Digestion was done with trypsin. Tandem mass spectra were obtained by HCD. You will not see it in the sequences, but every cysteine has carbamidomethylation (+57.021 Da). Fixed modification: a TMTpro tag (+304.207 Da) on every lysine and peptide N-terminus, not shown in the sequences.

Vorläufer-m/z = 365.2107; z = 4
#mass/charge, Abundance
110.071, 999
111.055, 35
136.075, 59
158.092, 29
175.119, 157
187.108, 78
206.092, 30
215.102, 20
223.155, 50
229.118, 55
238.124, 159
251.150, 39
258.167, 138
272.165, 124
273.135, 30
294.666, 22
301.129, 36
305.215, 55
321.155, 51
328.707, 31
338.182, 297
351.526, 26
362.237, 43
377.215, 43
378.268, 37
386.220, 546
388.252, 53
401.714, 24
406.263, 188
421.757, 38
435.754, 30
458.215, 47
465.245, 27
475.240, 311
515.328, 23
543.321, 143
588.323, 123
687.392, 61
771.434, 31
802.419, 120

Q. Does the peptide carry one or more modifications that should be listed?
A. Negative.

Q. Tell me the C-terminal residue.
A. Arginine (R)

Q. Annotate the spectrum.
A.
110.071	H immonium
136.075	Y immonium
158.092	y1-NH3
175.119	y1
187.108	int(DV-CO)
215.102	int(DV)
223.155	int(HI-CO)
229.118	int(ID)
238.124	y3 2+
251.150	int(HI)
272.165	b2 2+
273.135	int(HY-CO)
294.666	y4 2+
301.129	int(HY)
305.215	cleaved tag
321.155	y2-NH3
328.707	b3 2+
338.182	y2
351.526	y8 3+
377.215	b4-H2O 2+
378.268	a1
386.220	b4 2+
401.714	y6 2+
406.263	b1
435.754	b5 2+
458.215	y3-NH3
465.245	int(HIDV)
475.240	y3
515.328	a2
543.321	b2
588.323	y4
687.392	y5
771.434	b4
802.419	y6

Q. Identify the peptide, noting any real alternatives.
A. THIDVIHYR (confidence 99%)

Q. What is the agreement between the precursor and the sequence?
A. The error is +1.8 ppm relative to the theoretical m/z of 365.2101.